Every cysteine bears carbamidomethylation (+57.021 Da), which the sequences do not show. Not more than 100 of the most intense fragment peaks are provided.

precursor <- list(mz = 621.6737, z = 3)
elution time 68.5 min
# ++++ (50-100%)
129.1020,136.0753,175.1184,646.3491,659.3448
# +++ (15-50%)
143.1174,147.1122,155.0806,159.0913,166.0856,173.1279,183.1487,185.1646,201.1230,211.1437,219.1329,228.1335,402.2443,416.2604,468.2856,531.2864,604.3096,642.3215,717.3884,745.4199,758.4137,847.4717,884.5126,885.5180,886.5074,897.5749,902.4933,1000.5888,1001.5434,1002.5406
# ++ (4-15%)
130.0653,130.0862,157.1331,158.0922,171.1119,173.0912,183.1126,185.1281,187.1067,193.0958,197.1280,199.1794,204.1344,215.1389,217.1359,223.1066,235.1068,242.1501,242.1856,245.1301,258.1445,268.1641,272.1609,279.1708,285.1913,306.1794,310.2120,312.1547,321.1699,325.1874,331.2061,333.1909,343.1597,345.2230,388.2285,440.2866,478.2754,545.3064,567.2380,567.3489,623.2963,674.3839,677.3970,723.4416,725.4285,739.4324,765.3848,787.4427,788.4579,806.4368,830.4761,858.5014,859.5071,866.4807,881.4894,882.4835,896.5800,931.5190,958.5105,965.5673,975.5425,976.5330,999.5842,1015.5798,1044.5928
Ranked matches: unidentified

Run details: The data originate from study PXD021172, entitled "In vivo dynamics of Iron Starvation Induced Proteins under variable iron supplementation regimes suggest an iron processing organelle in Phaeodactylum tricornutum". Species sampled: Phaeodactylum tricornutum. Experimental condition: material: cells. Proteins were proteolysed with trypsin. MS used: Q Exactive Plus.